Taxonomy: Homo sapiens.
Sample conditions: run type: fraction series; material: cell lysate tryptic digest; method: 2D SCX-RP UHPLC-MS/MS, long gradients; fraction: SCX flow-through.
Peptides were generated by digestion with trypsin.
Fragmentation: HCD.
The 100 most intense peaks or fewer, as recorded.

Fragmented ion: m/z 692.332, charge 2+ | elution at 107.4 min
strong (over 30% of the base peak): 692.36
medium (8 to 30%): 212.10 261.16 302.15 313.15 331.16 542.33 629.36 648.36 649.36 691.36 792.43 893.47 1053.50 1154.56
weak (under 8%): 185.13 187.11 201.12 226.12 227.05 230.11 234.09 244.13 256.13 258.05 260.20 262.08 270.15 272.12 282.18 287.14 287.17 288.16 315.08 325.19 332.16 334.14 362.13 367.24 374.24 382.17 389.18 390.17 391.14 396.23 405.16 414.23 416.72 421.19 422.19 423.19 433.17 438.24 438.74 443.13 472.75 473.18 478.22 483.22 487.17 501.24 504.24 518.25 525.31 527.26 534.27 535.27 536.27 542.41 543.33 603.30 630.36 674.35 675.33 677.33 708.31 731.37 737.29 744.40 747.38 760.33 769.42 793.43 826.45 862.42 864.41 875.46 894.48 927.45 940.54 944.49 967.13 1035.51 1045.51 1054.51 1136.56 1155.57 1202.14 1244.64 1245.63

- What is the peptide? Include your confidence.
  [Carbamyl]-SVTC[Carbamidomethyl]TYSPALNK
Confidence: secure, 99%

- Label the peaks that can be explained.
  {"185.13": "int AL", "201.12": "int VT", "212.10": "b2-H2O", "230.11": "b2", "234.09": "int TC[Carbamidomethyl]-CO", "244.13": "y2-NH3", "256.13": "int SPA", "261.16": "y2", "262.08": "int TC[Carbamidomethyl]", "313.15": "b3-H2O", "331.16": "b3", "374.24": "y3", "396.23": "int PALN", "438.24": "y8-H2O²⁺", "438.74": "y8-H2O²⁺ isotope", "473.18": "b4-H2O", "518.25": "y9-H2O²⁺", "527.26": "y9²⁺", "542.33": "y5", "543.33": "y5 isotope", "629.36": "y6", "630.36": "y6 isotope", "737.29": "b6-H2O", "792.43": "y7", "793.43": "y7 isotope", "875.46": "y8-H2O", "893.47": "y8", "894.48": "y8 isotope", "1053.50": "y9", "1054.51": "y9 isotope", "1154.56": "y10", "1155.57": "y10 isotope"}

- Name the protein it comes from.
  Cellular tumor antigen p53 (TP53, P04637), residues 121 to 132.

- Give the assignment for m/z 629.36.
  The ion at m/z 629.36 is y6, corresponding to the last 6 residues (SPALNK), charge 1+.